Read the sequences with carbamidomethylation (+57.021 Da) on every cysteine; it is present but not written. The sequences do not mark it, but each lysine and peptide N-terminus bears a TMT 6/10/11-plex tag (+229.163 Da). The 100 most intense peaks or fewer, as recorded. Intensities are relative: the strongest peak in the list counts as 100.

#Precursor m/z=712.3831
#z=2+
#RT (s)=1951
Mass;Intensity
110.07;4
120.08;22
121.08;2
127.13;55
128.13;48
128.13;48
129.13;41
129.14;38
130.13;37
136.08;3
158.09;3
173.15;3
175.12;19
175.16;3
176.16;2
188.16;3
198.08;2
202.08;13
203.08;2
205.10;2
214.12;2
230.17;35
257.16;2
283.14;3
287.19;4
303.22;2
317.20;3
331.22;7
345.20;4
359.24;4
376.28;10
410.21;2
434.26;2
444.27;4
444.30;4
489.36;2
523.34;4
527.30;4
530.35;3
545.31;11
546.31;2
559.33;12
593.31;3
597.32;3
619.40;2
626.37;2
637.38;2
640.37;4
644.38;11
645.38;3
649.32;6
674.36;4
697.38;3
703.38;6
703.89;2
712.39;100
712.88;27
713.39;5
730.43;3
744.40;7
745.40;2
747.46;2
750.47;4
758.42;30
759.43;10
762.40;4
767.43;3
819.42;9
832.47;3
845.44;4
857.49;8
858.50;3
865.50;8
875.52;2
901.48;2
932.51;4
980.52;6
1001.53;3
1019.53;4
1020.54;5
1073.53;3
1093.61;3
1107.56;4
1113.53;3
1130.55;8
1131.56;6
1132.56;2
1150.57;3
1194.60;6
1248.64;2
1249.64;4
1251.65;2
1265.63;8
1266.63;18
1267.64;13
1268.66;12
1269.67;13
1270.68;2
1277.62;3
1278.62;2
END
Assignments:
m/z 175.12: y1
m/z 832.47: y8
m/z 1020.54: y10
m/z 1107.56: y11
m/z 317.20: b1
m/z 649.32: b5
m/z 762.40: b6
m/z 819.42: b7
m/z 932.51: b8
m/z 1019.53: b9
m/z 1150.57: b10
m/z 1249.64: b11
m/z 158.09: y1-NH3
m/z 257.16: y2-NH3
m/z 758.42: y7-NH3
m/z 1001.53: b9-H2O
m/z 703.38: precursor-H2O++
m/z 230.17: cleaved tag
m/z 127.13: tag reporter
m/z 128.13: tag reporter
m/z 128.13: tag reporter
m/z 129.13: tag reporter
m/z 129.14: tag reporter
m/z 130.13: tag reporter
m/z 759.43: y7-NH3 13C
Rank 1: SSGMGLGLSMVR
Certainty: secure, 99%
Calculated monoisotopic mass: 1422.7526 Da; Backbone bonds with an ion: 10 of 11; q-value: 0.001

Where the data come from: This sample is of Chryseobacterium sp. P567 origin. Sample details: strain: WX1; material: cells; time: 24 h; medium: doxycycline degradation medium. Enzyme used for proteolysis: trypsin. The mass spectrometer used was Orbitrap Exploris 480, with HCD as the fragmentation method.